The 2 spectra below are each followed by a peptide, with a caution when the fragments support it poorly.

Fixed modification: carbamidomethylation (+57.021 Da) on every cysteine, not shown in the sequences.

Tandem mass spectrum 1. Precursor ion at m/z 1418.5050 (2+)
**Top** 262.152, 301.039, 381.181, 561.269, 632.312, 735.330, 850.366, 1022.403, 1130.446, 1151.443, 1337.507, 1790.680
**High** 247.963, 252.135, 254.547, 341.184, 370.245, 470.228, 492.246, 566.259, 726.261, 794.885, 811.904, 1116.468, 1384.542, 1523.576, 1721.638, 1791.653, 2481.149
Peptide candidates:
1. (pyro)-QPATPTAAES(ph)S(ph)EGEGEEGDDGGETESR | toss-up
2. (pyro)-QPATPT(ph)AAESS(ph)EGEGEEGDDGGETESR | long shot
3. (pyro)-QPATPT(ph)AAES(ph)SEGEGEEGDDGGETESR | long shot
4. (pyro)-QPAT(ph)PTAAESS(ph)EGEGEEGDDGGETESR | long shot
Protein: ATPase WRNIP1 (WRNIP1, Q96S55)
Organism: Homo sapiens
Neutral mass: 2834.995 Da
Fragment annotation for the first candidate: a3 252.135, y2 262.152, int PTAA 341.184, b4 381.181, int PTAAE 470.228, y4 492.246, b6-H2O 561.269, b7-H2O 632.312, y7 735.330, y8 850.366, y10 1022.403, y11 1151.443, y13 1337.507, y15 1523.576, y17-H3PO4 1721.638

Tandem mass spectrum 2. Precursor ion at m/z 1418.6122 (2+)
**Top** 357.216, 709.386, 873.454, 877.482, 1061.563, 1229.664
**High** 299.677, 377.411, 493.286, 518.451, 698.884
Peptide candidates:
1. STSPSDS(ph)LPCSLAGS(ph)PAPSPAPSPAPAGL | long shot
2. STS(ph)PSDSLPCSLAGS(ph)PAPSPAPSPAPAGL | long shot
Neutral mass: 2835.210 Da
Fragment annotation for the first candidate: y4 357.216, y8 709.386, y10 877.482, y12 1061.563, y14 1229.664

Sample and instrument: The sample was taken from Homo sapiens. enzyme=trypsin. Mass spectrometer used: Q Exactive HF-X. These are deconvoluted peaks, so an ion of higher charge, the precursor included, can appear at its 1+ m/z.